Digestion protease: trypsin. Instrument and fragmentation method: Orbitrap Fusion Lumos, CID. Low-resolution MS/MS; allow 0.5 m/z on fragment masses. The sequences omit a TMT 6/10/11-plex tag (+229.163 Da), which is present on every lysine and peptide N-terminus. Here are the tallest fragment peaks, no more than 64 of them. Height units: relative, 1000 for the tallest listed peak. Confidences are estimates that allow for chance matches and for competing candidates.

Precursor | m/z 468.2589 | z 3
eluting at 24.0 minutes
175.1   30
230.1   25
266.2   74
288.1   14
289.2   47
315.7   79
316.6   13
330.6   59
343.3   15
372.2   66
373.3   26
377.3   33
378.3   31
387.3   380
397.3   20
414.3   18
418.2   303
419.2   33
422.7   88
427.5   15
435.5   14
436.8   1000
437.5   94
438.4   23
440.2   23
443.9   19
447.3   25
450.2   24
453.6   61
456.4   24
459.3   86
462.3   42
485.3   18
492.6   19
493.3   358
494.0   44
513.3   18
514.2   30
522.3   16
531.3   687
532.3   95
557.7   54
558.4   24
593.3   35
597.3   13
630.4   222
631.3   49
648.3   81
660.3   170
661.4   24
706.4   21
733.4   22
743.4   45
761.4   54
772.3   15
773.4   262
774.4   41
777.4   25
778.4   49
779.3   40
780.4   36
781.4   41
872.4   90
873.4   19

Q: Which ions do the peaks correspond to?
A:
175.1: y1 +R
289.2: y2 +N
418.2: y3 +E
630.4: y5 +VL
315.7: y5++
743.4: y6 +L
372.2: y6++
377.3: b1 +M[Oxidation]
660.3: b4 +PGE
773.4: b5 +L
387.3: b5++
493.3: b7++ +VL
557.7: b8++ +E
436.8: y7++ or b6++
531.3: y4 or b3
872.4: y7 or b6
419.2: y3 isotope
631.3: y5 isotope
661.4: b4 isotope
774.4: b5 isotope

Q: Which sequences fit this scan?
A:
  M[Oxidation]PGELVLENR (confident)

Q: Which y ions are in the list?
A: y1, y2, y3, y5 and y6.